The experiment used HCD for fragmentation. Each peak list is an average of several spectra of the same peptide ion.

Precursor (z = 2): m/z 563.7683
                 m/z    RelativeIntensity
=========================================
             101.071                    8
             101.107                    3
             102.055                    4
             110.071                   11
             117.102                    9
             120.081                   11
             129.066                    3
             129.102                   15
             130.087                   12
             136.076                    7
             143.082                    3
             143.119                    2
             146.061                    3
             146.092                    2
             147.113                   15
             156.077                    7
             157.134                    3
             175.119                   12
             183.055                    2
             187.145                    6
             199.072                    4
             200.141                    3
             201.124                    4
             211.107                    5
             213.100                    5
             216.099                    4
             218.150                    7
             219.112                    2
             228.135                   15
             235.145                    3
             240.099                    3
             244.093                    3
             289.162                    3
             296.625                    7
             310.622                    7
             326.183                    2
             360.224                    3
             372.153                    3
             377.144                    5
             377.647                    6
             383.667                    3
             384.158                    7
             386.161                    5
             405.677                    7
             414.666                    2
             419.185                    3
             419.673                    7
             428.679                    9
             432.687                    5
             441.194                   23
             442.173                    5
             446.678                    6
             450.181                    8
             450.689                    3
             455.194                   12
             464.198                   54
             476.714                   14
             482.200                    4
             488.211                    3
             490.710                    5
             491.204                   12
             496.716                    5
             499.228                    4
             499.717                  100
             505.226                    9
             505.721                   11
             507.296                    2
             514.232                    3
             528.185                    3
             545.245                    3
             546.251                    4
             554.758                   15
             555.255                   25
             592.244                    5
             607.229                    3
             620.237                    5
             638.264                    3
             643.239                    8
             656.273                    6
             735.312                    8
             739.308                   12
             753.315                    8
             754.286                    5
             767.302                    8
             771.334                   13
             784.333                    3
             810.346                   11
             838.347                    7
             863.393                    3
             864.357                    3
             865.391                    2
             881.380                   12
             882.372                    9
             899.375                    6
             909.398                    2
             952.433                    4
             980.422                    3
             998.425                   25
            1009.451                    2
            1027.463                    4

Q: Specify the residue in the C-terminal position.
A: That is lysine (K).

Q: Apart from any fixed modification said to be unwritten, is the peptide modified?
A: Yes, it bears a potassium ion in place of a proton on E5.

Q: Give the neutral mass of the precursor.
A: With 1.00728 as the proton mass, (m/z − 1.00728) × 2 = 1125.522 Da.

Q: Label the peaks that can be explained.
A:
y1: 147.113
y2: 218.150
y4: 360.224
y5: 507.296
y7: 771.334
y9: 1027.463
y9++: 514.232
b2: 228.135
b5: 620.237
b6: 767.302
b7: 838.347
b8: 909.398
b9: 980.422
y1-H2O: 129.102
y1-NH3: 130.087
y2-NH3: 201.124
y6-H2O: 656.273
y7-H2O: 753.315
y8-H2O: 881.380
y8-NH3: 882.372
y8-H2O++: 441.194
y9-H2O: 1009.451
y9-H2O++: 505.226
y9-NH3++: 505.721
b2-NH3: 211.107
a2: 200.141
a5: 592.244
a6: 739.308
a7: 810.346
a9: 952.433
parent-H2O++: 554.758
parent-NH3++: 555.255
Q immonium: 101.071
K immonium: 101.107
F immonium: 120.081

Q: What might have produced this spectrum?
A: VQQPEFAAAK with a potassium ion in place of a proton (+37.956 Da) (unlocalised) [99%]

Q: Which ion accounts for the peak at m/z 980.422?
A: The annotation at m/z 980.422 is b9, which stands for the first 9 residues (VQQPEFAAA), charge 1+.